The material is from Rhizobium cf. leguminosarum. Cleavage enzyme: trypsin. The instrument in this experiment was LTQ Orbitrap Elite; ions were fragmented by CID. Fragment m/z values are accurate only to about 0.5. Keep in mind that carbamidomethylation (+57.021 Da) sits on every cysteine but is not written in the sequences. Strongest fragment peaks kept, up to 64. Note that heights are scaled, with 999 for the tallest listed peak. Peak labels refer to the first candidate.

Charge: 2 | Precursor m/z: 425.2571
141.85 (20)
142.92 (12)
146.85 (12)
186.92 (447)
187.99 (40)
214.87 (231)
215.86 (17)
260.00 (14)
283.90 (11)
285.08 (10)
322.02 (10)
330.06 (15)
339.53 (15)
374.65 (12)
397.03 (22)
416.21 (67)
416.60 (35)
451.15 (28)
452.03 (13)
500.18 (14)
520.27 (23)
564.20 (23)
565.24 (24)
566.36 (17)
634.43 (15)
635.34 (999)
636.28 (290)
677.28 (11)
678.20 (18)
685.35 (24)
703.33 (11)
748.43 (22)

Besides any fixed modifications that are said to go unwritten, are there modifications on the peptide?
Negative.

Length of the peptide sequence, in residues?
The peptide has 7 residues.

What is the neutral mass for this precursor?
Multiplying (m/z − 1.00728) by 2 gives a neutral mass of 848.500 Da.

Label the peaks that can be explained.
520.27 = y4+ | 635.34 = y5+ +D | 748.43 = y6+ +I | 214.87 = b2+ +TI | 703.33 = b6+ | 685.35 = b6-H2O+ | 186.92 = a2+ | 416.21 = precursor-H2O++ | 636.28 = y5+ M+1

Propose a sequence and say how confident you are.
TIDFLIK (probable)

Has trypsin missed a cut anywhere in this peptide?
No.